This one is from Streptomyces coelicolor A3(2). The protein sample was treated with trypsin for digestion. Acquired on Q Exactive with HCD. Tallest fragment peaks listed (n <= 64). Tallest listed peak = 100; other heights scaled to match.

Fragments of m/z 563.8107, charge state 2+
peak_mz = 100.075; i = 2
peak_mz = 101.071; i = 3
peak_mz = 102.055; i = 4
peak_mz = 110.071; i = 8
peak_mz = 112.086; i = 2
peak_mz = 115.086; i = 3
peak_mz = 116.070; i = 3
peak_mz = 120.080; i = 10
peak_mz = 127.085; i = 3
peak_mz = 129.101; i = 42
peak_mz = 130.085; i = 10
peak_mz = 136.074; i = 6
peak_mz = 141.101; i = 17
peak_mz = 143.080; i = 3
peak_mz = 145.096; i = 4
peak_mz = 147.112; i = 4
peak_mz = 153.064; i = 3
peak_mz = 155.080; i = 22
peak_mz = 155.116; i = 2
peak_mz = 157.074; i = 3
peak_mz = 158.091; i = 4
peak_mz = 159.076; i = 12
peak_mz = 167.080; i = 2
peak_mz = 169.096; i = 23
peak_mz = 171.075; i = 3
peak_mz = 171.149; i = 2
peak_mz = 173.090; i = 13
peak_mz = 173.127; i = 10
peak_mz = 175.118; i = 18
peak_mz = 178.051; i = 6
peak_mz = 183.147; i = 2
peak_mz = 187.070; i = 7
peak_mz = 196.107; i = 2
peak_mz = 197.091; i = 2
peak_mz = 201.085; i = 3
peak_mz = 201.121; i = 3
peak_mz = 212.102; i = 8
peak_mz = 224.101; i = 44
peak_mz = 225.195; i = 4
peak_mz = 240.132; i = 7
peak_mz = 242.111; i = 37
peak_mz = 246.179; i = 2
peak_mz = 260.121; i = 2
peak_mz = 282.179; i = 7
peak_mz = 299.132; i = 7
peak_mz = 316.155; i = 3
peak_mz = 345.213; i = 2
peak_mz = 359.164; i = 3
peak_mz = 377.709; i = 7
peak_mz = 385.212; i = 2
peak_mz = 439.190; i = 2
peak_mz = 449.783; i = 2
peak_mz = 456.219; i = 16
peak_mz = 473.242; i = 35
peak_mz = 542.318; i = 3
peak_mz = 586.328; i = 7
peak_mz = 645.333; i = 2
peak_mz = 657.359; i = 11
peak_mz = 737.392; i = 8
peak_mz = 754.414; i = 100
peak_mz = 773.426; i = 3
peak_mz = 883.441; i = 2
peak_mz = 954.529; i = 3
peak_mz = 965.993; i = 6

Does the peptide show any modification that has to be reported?
Modifications to report: none.

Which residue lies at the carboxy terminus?
R = arginine.

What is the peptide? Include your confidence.
ATSLPALPNSR [0.99]

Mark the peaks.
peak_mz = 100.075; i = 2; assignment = unassigned
peak_mz = 101.071; i = 3; assignment = unassigned
peak_mz = 102.055; i = 4; assignment = unassigned
peak_mz = 110.071; i = 8; assignment = unassigned
peak_mz = 112.086; i = 2; assignment = immonium R-NH3
peak_mz = 115.086; i = 3; assignment = unassigned
peak_mz = 116.070; i = 3; assignment = unassigned
peak_mz = 120.080; i = 10; assignment = unassigned
peak_mz = 127.085; i = 3; assignment = unassigned
peak_mz = 129.101; i = 42; assignment = unassigned
peak_mz = 130.085; i = 10; assignment = unassigned
peak_mz = 136.074; i = 6; assignment = unassigned
peak_mz = 141.101; i = 17; assignment = internal PA-CO
peak_mz = 143.080; i = 3; assignment = unassigned
peak_mz = 145.096; i = 4; assignment = a2
peak_mz = 147.112; i = 4; assignment = unassigned
peak_mz = 153.064; i = 3; assignment = unassigned
peak_mz = 155.080; i = 22; assignment = b2-H2O
peak_mz = 155.116; i = 2; assignment = unassigned
peak_mz = 157.074; i = 3; assignment = unassigned
peak_mz = 158.091; i = 4; assignment = y1-NH3
peak_mz = 159.076; i = 12; assignment = unassigned
peak_mz = 167.080; i = 2; assignment = unassigned
peak_mz = 169.096; i = 23; assignment = internal PA
peak_mz = 171.075; i = 3; assignment = unassigned
peak_mz = 171.149; i = 2; assignment = unassigned
peak_mz = 173.090; i = 13; assignment = b2
peak_mz = 173.127; i = 10; assignment = internal SL-CO
peak_mz = 175.118; i = 18; assignment = y1
peak_mz = 178.051; i = 6; assignment = unassigned
peak_mz = 183.147; i = 2; assignment = unassigned
peak_mz = 187.070; i = 7; assignment = unassigned
peak_mz = 196.107; i = 2; assignment = unassigned
peak_mz = 197.091; i = 2; assignment = unassigned
peak_mz = 201.085; i = 3; assignment = unassigned
peak_mz = 201.121; i = 3; assignment = internal SL
peak_mz = 212.102; i = 8; assignment = internal PN
peak_mz = 224.101; i = 44; assignment = unassigned
peak_mz = 225.195; i = 4; assignment = unassigned
peak_mz = 240.132; i = 7; assignment = unassigned
peak_mz = 242.111; i = 37; assignment = b3-H2O
peak_mz = 246.179; i = 2; assignment = unassigned
peak_mz = 260.121; i = 2; assignment = b3
peak_mz = 282.179; i = 7; assignment = internal LPA
peak_mz = 299.132; i = 7; assignment = internal PNS
peak_mz = 316.155; i = 3; assignment = unassigned
peak_mz = 345.213; i = 2; assignment = unassigned
peak_mz = 359.164; i = 3; assignment = y3-NH3
peak_mz = 377.709; i = 7; assignment = y7++
peak_mz = 385.212; i = 2; assignment = unassigned
peak_mz = 439.190; i = 2; assignment = unassigned
peak_mz = 449.783; i = 2; assignment = unassigned
peak_mz = 456.219; i = 16; assignment = y4-NH3
peak_mz = 473.242; i = 35; assignment = y4
peak_mz = 542.318; i = 3; assignment = unassigned
peak_mz = 586.328; i = 7; assignment = y5
peak_mz = 645.333; i = 2; assignment = unassigned
peak_mz = 657.359; i = 11; assignment = y6
peak_mz = 737.392; i = 8; assignment = y7-NH3
peak_mz = 754.414; i = 100; assignment = y7
peak_mz = 773.426; i = 3; assignment = unassigned
peak_mz = 883.441; i = 2; assignment = unassigned
peak_mz = 954.529; i = 3; assignment = y9
peak_mz = 965.993; i = 6; assignment = unassigned

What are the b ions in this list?
b2 and b3.

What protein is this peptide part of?
Endonuclease/exonuclease/phosphatase domain-containing protein (SCO2125, Q9S2L9), residues 2 to 12.

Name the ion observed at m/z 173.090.
For m/z 173.090, the assignment is b2: the first 2 residues (AT), charge 1+.